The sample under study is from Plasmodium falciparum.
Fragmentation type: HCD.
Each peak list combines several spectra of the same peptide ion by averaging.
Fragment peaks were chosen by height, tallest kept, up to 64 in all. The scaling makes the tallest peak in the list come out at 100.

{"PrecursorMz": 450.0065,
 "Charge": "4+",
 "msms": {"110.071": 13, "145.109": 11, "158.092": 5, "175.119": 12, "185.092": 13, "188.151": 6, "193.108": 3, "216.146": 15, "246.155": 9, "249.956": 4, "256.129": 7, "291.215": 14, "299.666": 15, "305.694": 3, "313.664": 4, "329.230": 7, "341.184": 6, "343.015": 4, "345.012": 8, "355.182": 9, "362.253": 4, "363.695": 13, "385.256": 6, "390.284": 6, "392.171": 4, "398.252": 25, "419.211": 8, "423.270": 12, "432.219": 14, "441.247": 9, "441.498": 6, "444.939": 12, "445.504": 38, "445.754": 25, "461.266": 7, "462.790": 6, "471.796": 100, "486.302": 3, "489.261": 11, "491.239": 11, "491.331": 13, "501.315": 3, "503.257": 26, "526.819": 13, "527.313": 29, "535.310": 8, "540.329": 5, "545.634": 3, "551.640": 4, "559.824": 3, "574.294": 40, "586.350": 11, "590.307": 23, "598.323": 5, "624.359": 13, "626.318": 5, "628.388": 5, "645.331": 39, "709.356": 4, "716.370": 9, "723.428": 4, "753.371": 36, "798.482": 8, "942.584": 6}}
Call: [iTRAQ4plex]-AIC[Carbamidomethyl]HTQPSK[iTRAQ4plex]TPLR (high)
Modifications: an iTRAQ 4-plex tag on the N-terminus, carbamidomethylation on C3 and an iTRAQ 4-plex tag on K9 | Chemical formula: C72[13C]6H133N23[15N]2O21S | Calculated monoisotopic mass: 1795.9971 Da | Share of listed intensity explained: 48% | Cleavages seen: 9 of 12 | Residues whose order the peaks leave open: T5-Q6, S8-K9, P11-L12
Explained peaks:
110.071	imm H
145.109	intact tag
158.092	y1-NH3
175.119	y1
185.092	internal-PS
188.151	a1
216.146	b1
313.664	b4(2+)
329.230	b2
355.182	b5-H2O(2+)
385.256	y3
419.211	b6-H2O(2+)
423.270	y6(2+)
445.504	precursor-H2O(4+)
445.754	precursor-NH3(4+)
461.266	a3
462.790	y7-H2O(2+)
471.796	y7(2+)
486.302	y4
489.261	b3
526.819	y8-H2O(2+)
527.313	y8-NH3(2+)
586.350	y9(2+)
598.323	a4
626.318	b4
709.356	b5-H2O
942.584	y7